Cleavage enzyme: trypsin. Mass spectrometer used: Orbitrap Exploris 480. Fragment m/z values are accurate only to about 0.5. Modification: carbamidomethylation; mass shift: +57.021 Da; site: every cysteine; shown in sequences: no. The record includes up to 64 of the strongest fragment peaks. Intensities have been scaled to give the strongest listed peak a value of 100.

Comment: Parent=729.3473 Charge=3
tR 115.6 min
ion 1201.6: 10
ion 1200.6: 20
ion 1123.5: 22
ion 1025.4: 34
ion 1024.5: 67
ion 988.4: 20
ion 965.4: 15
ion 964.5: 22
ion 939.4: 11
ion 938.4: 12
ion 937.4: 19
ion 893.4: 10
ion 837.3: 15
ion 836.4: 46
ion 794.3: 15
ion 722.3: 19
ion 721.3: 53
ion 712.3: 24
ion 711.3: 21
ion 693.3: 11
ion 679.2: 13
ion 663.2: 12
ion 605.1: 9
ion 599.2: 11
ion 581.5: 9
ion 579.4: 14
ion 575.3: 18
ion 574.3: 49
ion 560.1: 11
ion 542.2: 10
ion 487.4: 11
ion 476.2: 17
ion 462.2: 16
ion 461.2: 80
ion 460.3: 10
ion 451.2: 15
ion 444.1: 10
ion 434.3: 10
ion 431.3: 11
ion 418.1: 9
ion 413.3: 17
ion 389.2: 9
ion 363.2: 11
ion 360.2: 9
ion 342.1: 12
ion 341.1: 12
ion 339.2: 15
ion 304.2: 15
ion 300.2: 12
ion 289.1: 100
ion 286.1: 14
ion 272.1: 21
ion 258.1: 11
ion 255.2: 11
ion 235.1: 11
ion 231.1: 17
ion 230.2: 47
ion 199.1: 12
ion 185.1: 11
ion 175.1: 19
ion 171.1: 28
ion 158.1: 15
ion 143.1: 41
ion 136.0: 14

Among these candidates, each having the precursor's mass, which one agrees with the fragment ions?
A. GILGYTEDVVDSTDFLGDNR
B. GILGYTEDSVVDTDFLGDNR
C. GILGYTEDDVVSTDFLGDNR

C
Tally of matched b and y ions: 12 for A, 11 for B and 14 for C.

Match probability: 0.99
Ions assigned:
175.1: y1
289.1: y2
461.2: y4
574.3: y5
721.3: y6
836.4: y7
937.4: y8
1024.5: y9
1123.5: y10
171.1: b2
341.1: b4
964.5: b9
158.1: y1-NH3
272.1: y2-NH3
444.1: y4-NH3
143.1: a2
136.0: immonium Y
462.2: y4 M+1
575.3: y5 M+1
722.3: y6 M+1
837.3: y7 M+1
938.4: y8 M+1
965.4: b9 M+1
1025.4: y9 M+1